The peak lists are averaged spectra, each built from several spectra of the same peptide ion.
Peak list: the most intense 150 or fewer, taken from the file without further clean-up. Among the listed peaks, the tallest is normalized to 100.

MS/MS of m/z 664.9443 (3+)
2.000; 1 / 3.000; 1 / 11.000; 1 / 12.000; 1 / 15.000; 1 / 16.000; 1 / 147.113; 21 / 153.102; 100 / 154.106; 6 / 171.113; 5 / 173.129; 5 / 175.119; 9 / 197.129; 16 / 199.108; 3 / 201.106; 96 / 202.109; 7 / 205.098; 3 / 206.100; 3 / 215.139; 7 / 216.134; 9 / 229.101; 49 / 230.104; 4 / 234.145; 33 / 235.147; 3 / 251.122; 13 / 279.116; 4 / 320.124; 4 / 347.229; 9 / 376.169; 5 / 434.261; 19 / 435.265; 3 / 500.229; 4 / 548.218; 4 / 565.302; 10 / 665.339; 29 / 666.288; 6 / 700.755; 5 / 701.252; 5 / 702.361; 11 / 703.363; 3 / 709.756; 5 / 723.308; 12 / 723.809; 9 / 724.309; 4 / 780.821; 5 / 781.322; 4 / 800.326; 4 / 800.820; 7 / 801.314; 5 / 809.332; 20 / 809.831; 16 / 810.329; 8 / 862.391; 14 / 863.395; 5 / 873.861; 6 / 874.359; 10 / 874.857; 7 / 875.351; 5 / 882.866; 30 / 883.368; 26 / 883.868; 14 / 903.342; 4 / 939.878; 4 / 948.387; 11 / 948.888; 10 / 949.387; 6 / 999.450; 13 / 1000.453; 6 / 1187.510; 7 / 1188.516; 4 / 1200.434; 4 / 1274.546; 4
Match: PMFGDNGSGMHC[+57.0215]HMSLSK
Est. probability: 99%
Elemental formula: C81H125N25O26S4
Calculated mass: 1991.8110 Da
Explained intensity: 73%
Bond coverage: 15 of 17
Stretches of unproven order: N6-G7, G9-M10
Ions assigned: 147.113 -> y1+ | 201.106 -> a2+ | 202.109 -> a2+ isotope | 205.098 -> int FG | 216.134 -> y2-H2O+ | 229.101 -> b2+ | 230.104 -> b2+ isotope | 234.145 -> y2+ | 235.147 -> y2+ isotope | 251.122 -> int MF-CO | 279.116 -> int MF | 320.124 -> int FGD | 347.229 -> y3+ | 376.169 -> b3+ | 434.261 -> y4+ | 435.265 -> y4+ isotope | 500.229 -> y8++ | 548.218 -> b5+ | 565.302 -> y5+ | 702.361 -> y6+ | 703.363 -> y6+ isotope | 723.308 -> y13++ | 723.809 -> y13++ isotope | 724.309 -> y13++ 2nd isotope | 780.821 -> y14++ | 781.322 -> y14++ isotope | 800.326 -> y15-H2O++ | 800.820 -> y15-NH3++ | 801.314 -> y15-NH3++ isotope | 809.332 -> y15++ | 809.831 -> y15++ isotope | 810.329 -> y15++ 2nd isotope | 862.391 -> y7+ | 863.395 -> y7+ isotope | 873.861 -> y16-H2O++ | 874.359 -> y16-NH3++ | 874.857 -> y16-NH3++ isotope | 875.351 -> y16-NH3++ 2nd isotope | 882.866 -> y16++ | 883.368 -> y16++ isotope | 883.868 -> y16++ 2nd isotope | 939.878 -> y17-NH3++ | 948.387 -> y17++ | 948.888 -> y17++ isotope | 949.387 -> y17++ 2nd isotope | 999.450 -> y8+ | 1000.453 -> y8+ isotope | 1187.510 -> y10+ | 1188.516 -> y10+ isotope | 1274.546 -> y11+

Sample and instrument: Biological source: Escherichia coli. The fragments were produced by HCD.